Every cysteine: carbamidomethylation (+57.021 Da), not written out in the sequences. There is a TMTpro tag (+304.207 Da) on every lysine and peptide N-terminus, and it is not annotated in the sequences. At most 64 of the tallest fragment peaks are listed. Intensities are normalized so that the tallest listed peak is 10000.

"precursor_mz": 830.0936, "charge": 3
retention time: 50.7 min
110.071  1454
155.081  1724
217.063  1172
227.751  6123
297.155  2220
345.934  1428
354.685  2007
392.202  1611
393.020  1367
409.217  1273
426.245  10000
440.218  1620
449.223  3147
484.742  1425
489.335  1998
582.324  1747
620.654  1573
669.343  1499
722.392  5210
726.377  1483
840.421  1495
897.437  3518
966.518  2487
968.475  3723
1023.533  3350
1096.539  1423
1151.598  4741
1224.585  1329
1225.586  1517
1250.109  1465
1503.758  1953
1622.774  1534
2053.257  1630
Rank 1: GYGSGGGGAQQLGAGPFPAQPPGR
Match probability: 99%
Mods: only the fixed ones
Formula: C103[13C]7H167N31[15N]2O33
Monoisotopic mass: 2487.2580 Da
Precursor mass error: +0.4 ppm
Protein match: Homeobox protein Hox-A10 (HOXA10, P31260)
Protein's organism: Homo sapiens
Measured neutral mass: 2487.259 Da
Annotated peaks:
m/z 426.245: y4
m/z 722.392: y7
m/z 1151.598: y12
m/z 968.475: b9
m/z 897.437: b8
m/z 1023.533: y10
m/z 966.518: y9
m/z 297.155: internal-PAQ
m/z 1503.758: y15-NH3
m/z 582.324: b3
m/z 155.081: internal-GP
m/z 1225.586: b11 13C
m/z 669.343: b4
m/z 840.421: b7
m/z 726.377: b5
m/z 1096.539: b10
m/z 1224.585: b11
m/z 409.217: y4-NH3

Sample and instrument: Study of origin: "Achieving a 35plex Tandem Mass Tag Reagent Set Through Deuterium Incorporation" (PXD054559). The biological material was derived from Homo sapiens. Conditions of this sample: material: cells. Digested with trypsin. Spectra were acquired by HCD fragmentation.